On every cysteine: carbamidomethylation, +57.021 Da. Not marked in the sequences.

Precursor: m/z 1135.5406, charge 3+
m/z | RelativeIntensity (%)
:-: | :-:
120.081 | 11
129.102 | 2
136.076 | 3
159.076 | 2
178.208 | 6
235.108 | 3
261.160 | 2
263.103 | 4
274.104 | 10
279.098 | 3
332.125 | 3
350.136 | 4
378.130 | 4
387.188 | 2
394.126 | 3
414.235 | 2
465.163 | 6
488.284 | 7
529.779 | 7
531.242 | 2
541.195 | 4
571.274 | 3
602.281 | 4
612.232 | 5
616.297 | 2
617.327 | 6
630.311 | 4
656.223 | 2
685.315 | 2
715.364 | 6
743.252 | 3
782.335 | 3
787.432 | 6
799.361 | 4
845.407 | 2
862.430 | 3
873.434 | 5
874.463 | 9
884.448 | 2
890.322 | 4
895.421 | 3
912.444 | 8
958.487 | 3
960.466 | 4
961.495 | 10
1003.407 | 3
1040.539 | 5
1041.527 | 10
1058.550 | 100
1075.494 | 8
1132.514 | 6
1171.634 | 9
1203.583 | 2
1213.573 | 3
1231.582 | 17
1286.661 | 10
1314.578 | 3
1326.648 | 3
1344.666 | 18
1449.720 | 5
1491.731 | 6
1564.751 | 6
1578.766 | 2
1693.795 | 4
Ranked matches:
* SADLSGVKDSN(+0.98)GVIFSDFDYDIPSSGLENNIK (prob. 0.99)
Modifications: deamidation on N11
Theoretical neutral mass: 3403.5943 Da
Mass error: +1.7 ppm
Intensity explained: 84%
Bonds covered: 24 of 31
Order not fixed by the main ion series: S1-A2, S5-G6, K8-D9, G26-L27, N29-K32
Ion assignments:
m/z 120.081: F immonium
m/z 129.102: y1-H2O
m/z 136.076: Y immonium
m/z 159.076: b2
m/z 235.108: internal FS
m/z 261.160: internal IF
m/z 263.103: internal DF
m/z 274.104: b3
m/z 279.098: internal DY
m/z 332.125: internal FSD-H2O
m/z 350.136: internal FSD
m/z 378.130: internal DFD
m/z 387.188: b4
m/z 394.126: internal DYD
m/z 465.163: internal SDFD
m/z 488.284: y4
m/z 529.779: y10^2
m/z 531.242: b6
m/z 541.195: internal DFDY
m/z 571.274: internal PSSGLE
m/z 616.297: b13^2
m/z 617.327: y5
m/z 630.311: b7
m/z 787.432: y7
m/z 873.434: b9
m/z 874.463: y8
m/z 960.466: b10
m/z 961.495: y9
m/z 1040.539: y10-H2O
m/z 1041.527: y10-NH3
m/z 1058.550: y10
m/z 1075.494: b11
m/z 1132.514: b12
m/z 1171.634: y11
m/z 1203.583: a13
m/z 1213.573: b13-H2O
m/z 1231.582: b13
m/z 1286.661: y12
m/z 1326.648: b14-H2O
m/z 1344.666: b14
m/z 1449.720: y13
m/z 1491.731: b15
m/z 1564.751: y14
m/z 1578.766: b16
m/z 1693.795: b17

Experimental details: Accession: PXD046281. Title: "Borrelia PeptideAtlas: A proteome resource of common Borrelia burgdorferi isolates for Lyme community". Source species: Borreliella burgdorferi. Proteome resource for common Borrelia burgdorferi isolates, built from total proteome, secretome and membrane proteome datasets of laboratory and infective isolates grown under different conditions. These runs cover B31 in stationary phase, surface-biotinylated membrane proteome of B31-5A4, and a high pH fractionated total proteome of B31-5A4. Conditions of this sample: run type: fraction series; strain: B31-5A4; extract: total proteome, high pH reversed-phase fractionation; fraction: fraction 14.